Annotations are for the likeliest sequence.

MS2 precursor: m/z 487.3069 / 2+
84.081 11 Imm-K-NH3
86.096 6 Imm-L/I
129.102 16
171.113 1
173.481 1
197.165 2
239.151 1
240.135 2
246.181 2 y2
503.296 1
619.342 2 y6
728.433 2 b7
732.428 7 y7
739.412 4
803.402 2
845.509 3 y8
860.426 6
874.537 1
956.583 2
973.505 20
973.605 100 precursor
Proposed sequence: KIISSAQKV
P(correct): 90%
Modifications: none
Precursor mass error: +2.5 ppm
Matched intensity: 69%
Bonds covered: 4 of 8
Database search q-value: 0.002
Organism: Homo sapiens
Order not fixed by the main ion series: S4-Q7, K8-V9

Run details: Biological source: Homo sapiens. Sample conditions: run type: fraction series; strain: SK-N-MC expressing HLA-A*02:01; material: cells; health: Ewing sarcoma; treatment: untreated; extract: HLA class I peptides (bb7.2 immunoprecipitation); fraction: 1. Digestion protocol: none (no protease). The instrument used was Orbitrap Fusion.